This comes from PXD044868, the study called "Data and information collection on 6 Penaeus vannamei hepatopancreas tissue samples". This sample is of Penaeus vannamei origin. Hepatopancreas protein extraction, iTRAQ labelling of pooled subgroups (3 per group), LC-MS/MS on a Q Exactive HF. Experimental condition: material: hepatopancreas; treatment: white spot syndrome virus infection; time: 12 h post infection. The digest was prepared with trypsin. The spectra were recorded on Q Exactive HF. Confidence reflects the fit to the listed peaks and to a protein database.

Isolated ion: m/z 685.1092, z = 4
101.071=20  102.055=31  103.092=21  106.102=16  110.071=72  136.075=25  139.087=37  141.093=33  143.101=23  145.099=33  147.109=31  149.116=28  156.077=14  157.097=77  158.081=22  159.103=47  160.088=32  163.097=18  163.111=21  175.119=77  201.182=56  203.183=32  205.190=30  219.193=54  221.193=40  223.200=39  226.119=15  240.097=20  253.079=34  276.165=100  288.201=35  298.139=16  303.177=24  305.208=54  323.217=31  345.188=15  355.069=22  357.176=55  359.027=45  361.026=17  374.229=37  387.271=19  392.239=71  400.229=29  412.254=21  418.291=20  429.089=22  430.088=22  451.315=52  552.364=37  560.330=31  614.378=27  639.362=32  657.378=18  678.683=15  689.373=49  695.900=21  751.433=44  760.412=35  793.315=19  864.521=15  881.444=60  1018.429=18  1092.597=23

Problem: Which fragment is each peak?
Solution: 110.071 immonium H; 392.239 b1; 689.373 b4; 751.433 y3; 760.412 b5; 639.362 y8 2+; 560.330 b3; 102.055 immonium E; 614.378 y2; 136.075 immonium Y; 695.900 y9 2+; 101.071 immonium Q; 864.521 y4

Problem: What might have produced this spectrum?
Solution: [iTRAQ8plex]-SPAEASNEQELGEQVIHK[iTRAQ8plex]Y
Estimated confidence: 99%
Next best: -